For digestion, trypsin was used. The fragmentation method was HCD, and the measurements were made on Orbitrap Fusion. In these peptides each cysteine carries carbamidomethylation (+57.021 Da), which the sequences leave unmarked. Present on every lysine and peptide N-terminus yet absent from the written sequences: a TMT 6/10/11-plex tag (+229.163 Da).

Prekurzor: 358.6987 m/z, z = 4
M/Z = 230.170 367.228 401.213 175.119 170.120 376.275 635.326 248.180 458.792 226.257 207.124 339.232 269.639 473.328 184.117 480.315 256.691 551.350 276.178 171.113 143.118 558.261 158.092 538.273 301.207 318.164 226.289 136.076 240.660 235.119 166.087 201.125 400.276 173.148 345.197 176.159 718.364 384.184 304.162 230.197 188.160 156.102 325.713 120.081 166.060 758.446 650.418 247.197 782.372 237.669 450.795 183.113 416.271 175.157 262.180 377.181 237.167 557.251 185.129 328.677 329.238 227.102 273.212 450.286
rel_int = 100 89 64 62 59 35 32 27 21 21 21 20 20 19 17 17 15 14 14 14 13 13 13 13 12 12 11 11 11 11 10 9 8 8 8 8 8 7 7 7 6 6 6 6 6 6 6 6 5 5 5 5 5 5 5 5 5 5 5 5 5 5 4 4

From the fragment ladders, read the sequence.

In neutral form, the 4+ precursor at m/z 358.6987 has a mass of 1430.766 Da.

y series from the C-terminal end, starting value H2O + H+ (19.018):
y1 175.119: +156.101 = R
y2 304.162: +129.043 = E
y3 401.213: +97.051 = P
y4 538.273: +137.060 = H
y5 635.326: +97.053 = P
Spacing between the final y ion and MH+: 796.45 = a stretch of undetermined residues

Starting from a proton (1.007), the b series reads from the N-terminus:
b1 367.228: +366.221 = H with the terminal +229.16
b2 480.315: +113.087 = L/I
b3 551.350: +71.035 = A
b4 650.418: +99.068 = V

Given the precursor mass, the b ion at 650.418 and the y ion at 635.326 break bonds that are 147.04 apart: M(+15.99)

Record: peptide HLAVM[Oxidation]PHPER, matched; mass 1430.766 Da, calculated. The steps do not tell L from I, so the letters chosen there are not shown by the ladders.

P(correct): 0.99
Matched peaks:
- 143.118: int(AV-28)
- 158.092: y1-17
- 171.113: int(AV)
- 175.119: y1
- 184.117: b1^2+
- 185.129: int(LA)
- 207.124: int(PH-28)
- 227.102: int(PE)
- 230.170: intact tag
- 235.119: int(PH)
- 240.660: b2^2+
- 269.639: y4^2+
- 276.178: b3^2+
- 304.162: y2
- 318.164: y5^2+
- 325.713: b4^2+
- 339.232: a1
- 367.228: b1
- 384.184: y3-17
- 401.213: y3
- 480.315: b2
- 538.273: y4
- 551.350: b3
- 635.326: y5
- 650.418: b4
- 718.364: y6-64